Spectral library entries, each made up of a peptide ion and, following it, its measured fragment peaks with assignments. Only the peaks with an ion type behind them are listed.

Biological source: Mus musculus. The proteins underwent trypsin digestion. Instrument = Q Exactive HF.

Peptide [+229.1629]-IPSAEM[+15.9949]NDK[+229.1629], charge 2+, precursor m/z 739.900
230.171 <1000> <cleaved tag>
238.119 <23> <int. PSA-H2O>
256.130 <20> <int. PSA>
315.260 <365> <a1>
343.255 <294> <b1>
376.276 <282> <y1>
385.173 <31> <int. PSAE>
491.305 <35> <y2>
527.341 <20> <b3>
598.377 <16> <b4>
605.348 <66> <y3>
688.384 <79> <y4-CH4SO>
699.424 <18> <a5>
707.903 <73> <prec-CH4SO++>
727.419 <16> <b5>
817.429 <30> <y5-CH4SO>
888.463 <30> <y6-CH4SO>
975.495 <38> <y7-CH4SO>
1039.522 <21> <b8-CH4SO>
1072.549 <293> <y8-CH4SO>
1136.546 <20> <y8>
Estimated probability: 99%

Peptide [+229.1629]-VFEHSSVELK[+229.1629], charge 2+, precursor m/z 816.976
102.056 <40> <imm(E)>
110.072 <123> <imm(H)>
120.081 <20> <imm(F)>
230.171 <1000> <cleaved tag>
301.244 <209> <a1>
329.239 <257> <b1>
376.276 <349> <y1>
414.181 <38> <int. FEH>
448.313 <38> <a2>
449.735 <16> <b6-H2O++>
476.308 <139> <b2>
489.361 <157> <y2>
577.356 <101> <a3>
605.351 <219> <b3>
618.403 <94> <y3>
714.414 <56> <a4>
717.472 <51> <y4>
742.409 <93> <b4>
804.503 <67> <y5>
811.429 <14> <b5-H2O>
829.446 <60> <b5>
888.481 <13> <a6>
891.536 <156> <y6>
898.464 <19> <b6-H2O>
916.473 <43> <b6>
987.551 <15> <a7>
997.535 <20> <b7-H2O>
1015.540 <49> <b7>
1028.594 <45> <y7>
1144.580 <55> <b8>
1304.703 <31> <y9>
Estimated probability: 99%

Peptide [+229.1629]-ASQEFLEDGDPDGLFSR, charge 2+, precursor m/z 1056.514
101.072 <28> <imm(Q)>
102.056 <27> <imm(E)>
112.088 <56> <imm(R-NH3)>
120.081 <277> <imm(F)>
143.118 <35> <int. GL-CO>
158.093 <91> <y1-NH3>
171.113 <27> <int. GL>
175.119 <300> <y1>
185.093 <29> <int. DP-CO>
207.113 <32> <int. FS-CO>
213.088 <102> <int. DP>
216.099 <34> <int. SQ>
230.171 <1000> <cleaved tag>
235.108 <41> <int. FS>
243.135 <22> <int. LE>
245.125 <105> <y2-NH3>
262.152 <49> <y2>
270.109 <182> <int. GDP>
273.213 <215> <a1>
286.141 <27> <int. DGL>
301.208 <281> <b1>
318.182 <34> <int. GLF>
345.141 <28> <int. SQE>
360.244 <68> <a2>
370.231 <24> <b2-H2O>
383.194 <78> <int. PDGL>
388.240 <168> <b2>
392.194 <119> <y3-NH3>
409.221 <46> <y3>
488.305 <88> <a3>
498.289 <33> <b3-H2O>
516.300 <160> <b3>
522.304 <23> <y4>
530.261 <26> <int. PDGLF>
561.317 <36> <y5-H2O>
579.327 <885> <y5>
617.347 <157> <a4>
645.342 <396> <b4>
677.327 <29> <y6-NH3>
773.394 <40> <y7-H2O>
791.407 <798> <y7>
905.499 <72> <b6>
963.455 <62> <y9>
1034.542 <49> <b7>
1149.569 <81> <b8>
1321.612 <93> <b10>
Estimated probability: 99%

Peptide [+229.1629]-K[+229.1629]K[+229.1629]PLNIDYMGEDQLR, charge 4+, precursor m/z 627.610
102.056 <51> <imm(E)>
104.053 <190> <imm(M)>
112.087 <37> <imm(R-NH3)>
136.076 <554> <imm(Y)>
158.093 <122> <y1-NH3>
159.077 <39> <int. GE-CO>
175.119 <365> <y1>
187.072 <35> <int. GE>
230.171 <670> <cleaved tag>
244.093 <110> <int. DQ>
271.177 <68> <y2-NH3>
288.203 <75> <y2>
315.567 <96> <b2+++>
325.187 <38> <int. PLN>
385.613 <114> <b4+++>
398.252 <91> <y3-H2O>
399.235 <88> <y3-NH3>
416.262 <924> <y3>
423.627 <422> <b5+++>
461.323 <49> <b6+++>
472.847 <176> <b2++>
499.665 <1000> <b7+++>
513.277 <67> <y4-H2O>
514.263 <74> <y4-NH3>
531.290 <344> <y4>
554.018 <44> <b8+++>
577.916 <72> <b4++>
587.431 <77> <b1>
634.937 <442> <b5++>
660.334 <66> <y5>
691.480 <45> <b6++>
700.329 <42> <y6-NH3>
717.354 <488> <y6>
748.994 <881> <b7++>
848.394 <216> <y7>
1011.459 <161> <y8>
1126.488 <61> <y9>
Estimated probability: 90%